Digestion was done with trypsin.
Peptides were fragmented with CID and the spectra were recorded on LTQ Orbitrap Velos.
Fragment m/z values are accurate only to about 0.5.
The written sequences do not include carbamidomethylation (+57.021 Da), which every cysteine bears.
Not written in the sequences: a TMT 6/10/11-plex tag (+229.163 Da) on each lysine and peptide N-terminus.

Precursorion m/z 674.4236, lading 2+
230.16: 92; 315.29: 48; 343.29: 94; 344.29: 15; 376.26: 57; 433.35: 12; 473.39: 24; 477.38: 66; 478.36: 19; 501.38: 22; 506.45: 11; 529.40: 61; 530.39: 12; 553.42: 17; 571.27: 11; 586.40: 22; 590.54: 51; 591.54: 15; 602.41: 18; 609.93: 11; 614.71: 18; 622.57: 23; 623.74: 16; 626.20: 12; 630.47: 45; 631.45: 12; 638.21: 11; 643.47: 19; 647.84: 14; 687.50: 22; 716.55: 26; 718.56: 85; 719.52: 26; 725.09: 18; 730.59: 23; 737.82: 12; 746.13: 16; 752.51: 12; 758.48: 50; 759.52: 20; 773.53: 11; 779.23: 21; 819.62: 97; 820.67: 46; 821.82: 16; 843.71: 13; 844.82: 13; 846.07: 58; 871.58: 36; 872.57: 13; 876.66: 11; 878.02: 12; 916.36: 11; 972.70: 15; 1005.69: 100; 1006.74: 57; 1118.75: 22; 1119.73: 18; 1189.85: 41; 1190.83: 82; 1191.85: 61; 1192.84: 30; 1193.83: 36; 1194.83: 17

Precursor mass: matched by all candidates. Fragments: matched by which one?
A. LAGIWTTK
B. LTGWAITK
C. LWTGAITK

C, that is, LWTGAITK.

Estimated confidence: confident
Labelled peaks: a1 at 315.29, b1 at 343.29, y1 at 376.26, y2 at 477.38, y2+i at 478.36, a2 at 501.38, b2 at 529.40, b2+i at 530.39, y3 at 590.54, y3+i at 591.54, a3 at 602.41, b3 at 630.47, b3+i at 631.45, y4-H2O at 643.47, b4 at 687.50, y5 at 718.56, y5+i at 719.52, b5 at 758.48, b5+i at 759.52, y6 at 819.62, y6+i at 820.67, b6 at 871.58, b6+i at 872.57, b7 at 972.70, y7 at 1005.69, y7+i at 1006.74